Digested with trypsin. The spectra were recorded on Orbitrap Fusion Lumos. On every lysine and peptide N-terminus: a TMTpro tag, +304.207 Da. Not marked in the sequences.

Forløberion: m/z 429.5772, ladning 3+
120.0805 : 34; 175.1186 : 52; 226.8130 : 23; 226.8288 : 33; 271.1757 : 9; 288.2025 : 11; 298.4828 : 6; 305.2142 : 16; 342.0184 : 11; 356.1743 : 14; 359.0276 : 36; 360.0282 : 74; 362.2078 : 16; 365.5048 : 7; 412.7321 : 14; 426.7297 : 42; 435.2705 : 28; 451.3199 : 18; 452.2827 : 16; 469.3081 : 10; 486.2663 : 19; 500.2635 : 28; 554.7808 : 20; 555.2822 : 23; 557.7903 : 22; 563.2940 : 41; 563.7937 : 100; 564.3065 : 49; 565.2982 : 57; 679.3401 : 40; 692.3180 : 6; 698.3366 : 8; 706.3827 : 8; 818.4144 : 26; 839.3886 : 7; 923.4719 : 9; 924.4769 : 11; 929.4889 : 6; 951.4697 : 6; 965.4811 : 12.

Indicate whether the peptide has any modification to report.
No reportable modification.

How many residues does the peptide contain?
It has 7 residues.

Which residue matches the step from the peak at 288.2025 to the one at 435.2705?
That is a gap of 147.0680, so it matches phenylalanine (F) (residue mass 147.0684).

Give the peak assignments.
175.1186 y(1) | 288.2025 y(2) | 435.2705 y(3) | 679.3401 y(5) | 452.2827 b(1) | 362.2078 b(3)++ | 426.7297 b(4)++ | 500.2635 b(5)++ | 271.1757 y(2)-NH3 | 818.4144 y(6)-NH3 | 706.3827 b(3)-NH3 | 120.0805 imm. F | 305.2142 cleaved tag

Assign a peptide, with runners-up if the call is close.
  FRDEFLR (very strong, 99%)

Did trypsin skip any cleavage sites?
1 missed, following R2.

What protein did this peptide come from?
histidine kinase (kdpD, Q6MLZ7), residues 39 to 45.